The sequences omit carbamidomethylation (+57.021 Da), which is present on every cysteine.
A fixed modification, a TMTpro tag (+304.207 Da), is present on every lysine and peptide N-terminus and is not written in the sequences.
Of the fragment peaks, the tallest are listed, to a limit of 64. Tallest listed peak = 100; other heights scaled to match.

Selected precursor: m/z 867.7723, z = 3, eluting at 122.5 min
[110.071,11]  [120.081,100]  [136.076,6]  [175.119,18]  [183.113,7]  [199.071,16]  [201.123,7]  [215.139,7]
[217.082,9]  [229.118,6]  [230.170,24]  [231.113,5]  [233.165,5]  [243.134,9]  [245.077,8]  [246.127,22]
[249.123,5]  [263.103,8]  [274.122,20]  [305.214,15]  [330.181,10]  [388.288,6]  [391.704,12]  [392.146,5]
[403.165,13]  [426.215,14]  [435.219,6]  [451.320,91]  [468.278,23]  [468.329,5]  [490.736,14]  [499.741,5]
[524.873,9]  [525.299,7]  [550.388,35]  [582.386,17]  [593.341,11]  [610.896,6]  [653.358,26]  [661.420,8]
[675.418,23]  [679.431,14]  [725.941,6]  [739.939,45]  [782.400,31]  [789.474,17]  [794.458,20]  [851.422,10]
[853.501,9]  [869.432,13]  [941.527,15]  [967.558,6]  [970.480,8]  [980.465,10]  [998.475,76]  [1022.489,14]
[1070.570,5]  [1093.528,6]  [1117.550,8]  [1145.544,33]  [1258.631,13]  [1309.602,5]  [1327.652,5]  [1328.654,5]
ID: YGQESEFLCLEFDEVK (confidence 0.99)
Molecular formula: C105[13C]14H179N21[15N]4O37S; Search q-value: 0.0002; Order not fixed by the main ion series: C9-L10
Peak assignments:
  120.081 Imm-F
  136.076 Imm-Y
  199.071 internal-ES-H2O
  201.123 internal-EV-CO
  215.139 internal-LE-CO
  217.082 internal-ES
  229.118 internal-EV
  243.134 internal-LE
  245.077 internal-DE
  246.127 internal-LC-CO
  263.103 internal-FD
  274.122 internal-LC
  305.214 cleaved tag
  392.146 internal-EFD
  403.165 internal-CLE
  451.320 y1
  468.278 b1
  525.299 b2
  550.388 y2
  653.358 b3
  661.420 y3-H2O
  679.431 y3
  782.400 b4
  794.458 y4
  851.422 b5-H2O
  869.432 b5
  941.527 y5
  970.480 a6
  980.465 b6-H2O
  998.475 b6
  1070.570 y6
  1117.550 a7
  1145.544 b7
  1258.631 b8

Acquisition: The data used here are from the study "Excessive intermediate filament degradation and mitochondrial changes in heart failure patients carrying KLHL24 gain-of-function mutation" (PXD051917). The analysed material came from Homo sapiens. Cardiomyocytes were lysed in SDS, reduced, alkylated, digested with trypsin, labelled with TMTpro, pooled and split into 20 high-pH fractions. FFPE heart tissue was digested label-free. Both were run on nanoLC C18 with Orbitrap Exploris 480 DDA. Protease used: trypsin. Mass spectrometer: Orbitrap Exploris 480. Fragmentation method: HCD.